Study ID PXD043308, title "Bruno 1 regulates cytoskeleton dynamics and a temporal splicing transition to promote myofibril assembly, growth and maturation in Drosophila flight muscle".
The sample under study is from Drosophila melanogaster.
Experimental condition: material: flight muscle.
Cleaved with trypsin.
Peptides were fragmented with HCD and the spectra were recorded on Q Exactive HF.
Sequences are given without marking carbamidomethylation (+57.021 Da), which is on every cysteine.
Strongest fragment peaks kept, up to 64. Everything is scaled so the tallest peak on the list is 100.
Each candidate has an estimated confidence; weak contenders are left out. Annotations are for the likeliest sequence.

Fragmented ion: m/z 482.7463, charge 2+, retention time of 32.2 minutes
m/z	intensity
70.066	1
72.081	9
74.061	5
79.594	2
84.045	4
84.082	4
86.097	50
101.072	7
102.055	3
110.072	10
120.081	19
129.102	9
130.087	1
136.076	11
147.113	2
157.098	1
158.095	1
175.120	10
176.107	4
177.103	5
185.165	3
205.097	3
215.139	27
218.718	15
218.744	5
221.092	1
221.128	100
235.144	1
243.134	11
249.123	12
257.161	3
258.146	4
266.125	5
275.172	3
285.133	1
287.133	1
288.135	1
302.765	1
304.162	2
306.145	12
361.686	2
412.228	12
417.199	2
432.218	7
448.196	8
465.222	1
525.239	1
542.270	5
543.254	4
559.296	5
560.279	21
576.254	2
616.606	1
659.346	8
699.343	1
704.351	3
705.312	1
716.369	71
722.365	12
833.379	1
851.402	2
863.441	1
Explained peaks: y1 (175.120), y2 (304.162), y3 (432.218), y4 (560.279), y5 (659.346), y6 (716.369), y7 (863.441), b2 (249.123), b3 (306.145), y1-NH3 (158.095), y2-NH3 (287.133), y4-H2O (542.270), y4-NH3 (543.254), y6-NH3 (699.343), b3-H2O (288.135), a1 (74.061), a2 (221.128), int(GV-CO) (129.102), int(GV) (157.098), int(FG-CO) (177.103), int(FG) (205.097), imm(V) (72.081), imm(E-H2O) (84.045), imm(Q) (101.072), imm(E) (102.055), imm(F) (120.081)
Top hit: TFGVQQER [99%]
Mods: none | Chemical formula: C41H65N13O14 | Calculated monoisotopic mass: 963.4774 Da | Species: Drosophila melanogaster | Neutral mass: 963.478 Da | Order not fixed by the main ion series: none